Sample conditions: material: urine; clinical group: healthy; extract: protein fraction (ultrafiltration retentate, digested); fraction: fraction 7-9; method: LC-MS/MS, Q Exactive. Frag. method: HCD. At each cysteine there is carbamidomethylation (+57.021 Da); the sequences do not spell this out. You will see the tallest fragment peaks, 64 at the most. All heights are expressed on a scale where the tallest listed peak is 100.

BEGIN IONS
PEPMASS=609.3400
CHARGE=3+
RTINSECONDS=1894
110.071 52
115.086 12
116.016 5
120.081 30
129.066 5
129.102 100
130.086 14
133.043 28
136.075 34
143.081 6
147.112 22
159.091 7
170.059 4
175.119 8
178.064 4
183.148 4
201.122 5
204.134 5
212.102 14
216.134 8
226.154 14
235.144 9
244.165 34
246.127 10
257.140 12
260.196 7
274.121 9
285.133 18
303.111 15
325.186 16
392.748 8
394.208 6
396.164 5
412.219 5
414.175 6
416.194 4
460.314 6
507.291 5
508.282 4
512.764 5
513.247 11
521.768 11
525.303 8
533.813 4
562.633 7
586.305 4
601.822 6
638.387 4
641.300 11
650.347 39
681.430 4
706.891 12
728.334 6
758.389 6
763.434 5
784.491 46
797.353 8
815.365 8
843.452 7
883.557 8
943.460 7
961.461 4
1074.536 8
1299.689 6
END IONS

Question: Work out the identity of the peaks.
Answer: y1 = 147.11; y2 = 260.20; y4 = 460.31; y7 = 784.49; y7^2 = 392.75; y8 = 883.56; b2 = 285.13; b3 = 414.18; b4 = 513.25; b5 = 641.30; b6 = 728.33; b7 = 815.37; b8 = 943.46; b9^2 = 521.77; y1-18 = 129.10; y1-17 = 130.09; b3-18 = 396.16; b7-18 = 797.35; b9-18^2 = 512.76; a2 = 257.14; PNL internal = 325.19; PNLS internal = 412.22; PNLSL internal = 525.30; PNLSLI internal = 638.39; imm. H = 110.07; imm. F = 120.08

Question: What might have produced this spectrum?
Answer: HFEVQSSKVPNLSLIK (confidence 90%)
Likely co-fragmented peptide: AACLLPKLDELRDEGK (3+, m/z 609.99): b2 = 143.08; y2 = 204.13; b3 = 303.11; b4 = 416.19; y8 = 961.46; y9 = 1074.54; y11 = 1299.69